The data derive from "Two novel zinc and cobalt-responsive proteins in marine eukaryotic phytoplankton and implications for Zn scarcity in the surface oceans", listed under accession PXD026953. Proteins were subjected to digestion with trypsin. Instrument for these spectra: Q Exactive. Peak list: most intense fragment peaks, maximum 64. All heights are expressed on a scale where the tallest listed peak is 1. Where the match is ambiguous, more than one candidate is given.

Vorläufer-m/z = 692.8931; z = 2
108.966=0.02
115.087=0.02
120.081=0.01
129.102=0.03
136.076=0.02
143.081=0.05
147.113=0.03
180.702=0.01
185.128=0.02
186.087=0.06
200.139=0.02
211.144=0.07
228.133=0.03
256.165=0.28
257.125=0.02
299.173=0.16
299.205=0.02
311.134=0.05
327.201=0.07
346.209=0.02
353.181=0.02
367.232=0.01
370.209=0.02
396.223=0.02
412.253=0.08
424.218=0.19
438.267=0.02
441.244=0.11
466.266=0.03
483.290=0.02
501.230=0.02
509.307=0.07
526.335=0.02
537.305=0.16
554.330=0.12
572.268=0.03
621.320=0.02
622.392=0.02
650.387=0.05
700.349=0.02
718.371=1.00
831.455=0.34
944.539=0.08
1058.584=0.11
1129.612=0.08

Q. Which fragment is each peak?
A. 147.113 -> y1 +K, 346.209 -> y4 +GAA, 621.320 -> y7 +SST, 718.371 -> y8 +P, 831.455 -> y9 +I, 944.539 -> y10 +L, 1058.584 -> y11 +N, 1129.612 -> y12 +A, 143.081 -> b2 +AA, 256.165 -> b3 +I, 327.201 -> b4 +A, 441.244 -> b5 +N, 554.330 -> b6 +L, 129.102 -> y1-H2O, 200.139 -> y2-H2O, 424.218 -> b5-NH3, 537.305 -> b6-NH3, 650.387 -> b7-NH3, 115.087 -> a2, 299.205 -> a4, 526.335 -> a6, 185.128 -> internal AI, 186.087 -> internal AN, 211.144 -> internal IP, 228.133 -> internal NL, 299.173 -> internal IAN, 370.209 -> internal AIAN, 412.253 -> internal IANL, 438.267 -> internal NLIP, 501.230 -> internal PSSTGA

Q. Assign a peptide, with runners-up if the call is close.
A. AAIANLIPSSTGAAK [0.99]

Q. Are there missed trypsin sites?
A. No missed sites.

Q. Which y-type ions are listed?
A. y1, y4, y7, y8, y9, y10, y11 and y12.